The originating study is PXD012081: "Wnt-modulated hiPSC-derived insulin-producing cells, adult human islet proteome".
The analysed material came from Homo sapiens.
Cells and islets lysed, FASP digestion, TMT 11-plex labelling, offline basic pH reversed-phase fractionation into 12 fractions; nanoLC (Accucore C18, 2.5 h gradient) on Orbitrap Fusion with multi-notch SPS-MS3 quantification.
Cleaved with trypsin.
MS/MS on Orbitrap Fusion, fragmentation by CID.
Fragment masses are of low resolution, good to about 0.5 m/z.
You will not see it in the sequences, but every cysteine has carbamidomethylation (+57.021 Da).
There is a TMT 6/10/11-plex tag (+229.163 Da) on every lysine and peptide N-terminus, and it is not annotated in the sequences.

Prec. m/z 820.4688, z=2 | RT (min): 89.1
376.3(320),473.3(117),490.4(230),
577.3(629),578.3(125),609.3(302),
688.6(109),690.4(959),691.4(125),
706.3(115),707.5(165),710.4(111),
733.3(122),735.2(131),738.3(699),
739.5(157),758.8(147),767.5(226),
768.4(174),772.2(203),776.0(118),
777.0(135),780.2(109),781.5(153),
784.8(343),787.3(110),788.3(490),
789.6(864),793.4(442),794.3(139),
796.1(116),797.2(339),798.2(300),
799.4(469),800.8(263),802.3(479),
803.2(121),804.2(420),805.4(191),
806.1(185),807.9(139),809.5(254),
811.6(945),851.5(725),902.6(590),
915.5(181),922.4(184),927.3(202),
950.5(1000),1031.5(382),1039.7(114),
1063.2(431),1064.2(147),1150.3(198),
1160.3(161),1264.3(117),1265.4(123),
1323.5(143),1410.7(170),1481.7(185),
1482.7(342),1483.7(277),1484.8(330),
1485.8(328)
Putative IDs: {"SYEELVLSNK": "99%"}
Matched intensity: 45%; Cleavages seen: 7 of 9; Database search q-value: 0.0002; Protein match: Bromodomain and WD repeat-containing protein 1 (BRWD1, Q9NSI6); Taxon: Homo sapiens; Precursor neutral mass: 1638.923 Da; Order not shown by the fragments: S1-E3
Peak annotations: 950.5 b(6), 690.4 y(4), 811.6 parent-H2O++, 789.6 y(5), 851.5 b(5), 738.3 b(4), 577.3 y(3), 902.6 y(6), 1031.5 y(7), 376.3 y(1), 609.3 b(3), 490.4 y(2), 922.4 a(6), 578.3 y(3) isotope, 691.4 y(4) isotope, 473.3 y(2)-NH3, 710.4 a(4)